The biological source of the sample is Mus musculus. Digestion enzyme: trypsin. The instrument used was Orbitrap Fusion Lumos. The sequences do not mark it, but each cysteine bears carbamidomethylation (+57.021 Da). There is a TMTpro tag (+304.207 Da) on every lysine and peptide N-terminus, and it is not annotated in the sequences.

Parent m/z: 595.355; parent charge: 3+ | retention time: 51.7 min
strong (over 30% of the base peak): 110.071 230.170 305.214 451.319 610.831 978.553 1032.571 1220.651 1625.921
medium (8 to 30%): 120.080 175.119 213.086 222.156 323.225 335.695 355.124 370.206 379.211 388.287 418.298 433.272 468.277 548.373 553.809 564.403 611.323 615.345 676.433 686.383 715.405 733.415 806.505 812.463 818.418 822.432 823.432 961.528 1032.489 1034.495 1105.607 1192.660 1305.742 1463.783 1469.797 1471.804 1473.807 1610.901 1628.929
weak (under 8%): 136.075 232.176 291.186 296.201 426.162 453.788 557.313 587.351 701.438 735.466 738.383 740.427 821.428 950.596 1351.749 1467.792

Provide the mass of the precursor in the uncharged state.
Mass (neutral) 1783.043 Da, computed as (m/z − 1.00728) × 3.

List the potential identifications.
RSTTLDAGNIK
Match confidence: 99%

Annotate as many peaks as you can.
305.214 [intact tag]; 451.319 [y1]; 553.809 [b8^2+]; 564.403 [y2]; 610.831 [b9^2+]; 733.415 [b4-17]; 735.466 [y4]; 806.505 [y5]; 961.528 [b6-17]; 978.553 [b6]; 1032.571 [b7-17]; 1192.660 [a9]; 1220.651 [b9]; 1305.742 [y10-18]

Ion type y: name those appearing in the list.
y1, y2, y4 and y5.